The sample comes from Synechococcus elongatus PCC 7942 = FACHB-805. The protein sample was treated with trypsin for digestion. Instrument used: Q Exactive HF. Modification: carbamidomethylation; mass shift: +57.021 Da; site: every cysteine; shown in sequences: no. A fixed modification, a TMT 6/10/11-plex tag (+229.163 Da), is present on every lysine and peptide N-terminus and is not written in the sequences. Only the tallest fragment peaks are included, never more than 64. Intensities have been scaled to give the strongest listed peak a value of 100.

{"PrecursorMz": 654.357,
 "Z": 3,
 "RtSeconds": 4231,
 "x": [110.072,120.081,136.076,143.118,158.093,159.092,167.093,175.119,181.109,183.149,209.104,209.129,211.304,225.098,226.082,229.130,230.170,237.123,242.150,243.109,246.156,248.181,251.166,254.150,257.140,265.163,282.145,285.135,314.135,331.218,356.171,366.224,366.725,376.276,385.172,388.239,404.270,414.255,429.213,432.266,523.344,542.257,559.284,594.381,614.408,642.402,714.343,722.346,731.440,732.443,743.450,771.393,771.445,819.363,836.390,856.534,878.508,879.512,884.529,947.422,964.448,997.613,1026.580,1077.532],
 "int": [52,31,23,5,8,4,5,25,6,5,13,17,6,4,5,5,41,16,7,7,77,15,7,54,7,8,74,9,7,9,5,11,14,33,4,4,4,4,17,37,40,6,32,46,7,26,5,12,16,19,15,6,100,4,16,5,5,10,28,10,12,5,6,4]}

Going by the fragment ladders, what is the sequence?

Neutral mass 1960.049 Da (precursor m/z 654.357, 3+).

Stepping through the y ions from the C-terminus, beginning from water plus a proton (19.018):
y1 175.119: +156.101 = R
y2 246.156: +71.037 = A
y ion 559.284: +313.128 = an unread stretch
y ion 722.346: +163.062 = Y
y ion 836.390: +114.044 = N
y ion 964.448: +128.058 = Q
y ion 1077.532: +113.084 = L/I
From the last y ion up to MH+: 883.52 = an unread stretch

For the b series, read from the N-terminus and start from a proton (1.007):
b1 331.218: +330.211 = T with the terminal +229.16
b2 432.266: +101.048 = T
b4 642.402: +210.136 = maybe L/I + P; order not shown
b5 771.445: +129.043 = E
b6 884.529: +113.084 = L/I
b7 997.613: +113.084 = L/I

Together the steps give TT<210.136>ELLQNY<313.128>AR, with each open stretch written as its mass. Read L as L or I.

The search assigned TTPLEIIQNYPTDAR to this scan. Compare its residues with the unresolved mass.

210.136: PL, 210.137 by calculation
313.128: PTD, 313.127 by calculation
Peptide mass: 1960.047 Da (calculated).

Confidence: high
Annotated peaks:
* 136.076 = immonium Y
* 158.093 = y1-NH3
* 175.119 = y1
* 229.130 = y2-NH3
* 230.170 = tag ion
* 246.156 = y2
* 314.135 = internal-PTD
* 331.218 = b1
* 385.172 = internal-PTDA
* 404.270 = a2
* 414.255 = b2-H2O
* 432.266 = b2
* 542.257 = y5-NH3
* 559.284 = y5
* 614.408 = a4
* 642.402 = b4
* 722.346 = y6
* 743.450 = a5
* 771.445 = b5
* 819.363 = y7-NH3
* 836.390 = y7
* 856.534 = a6
* 884.529 = b6
* 947.422 = y8-NH3
* 964.448 = y8
* 997.613 = b7
* 1077.532 = y9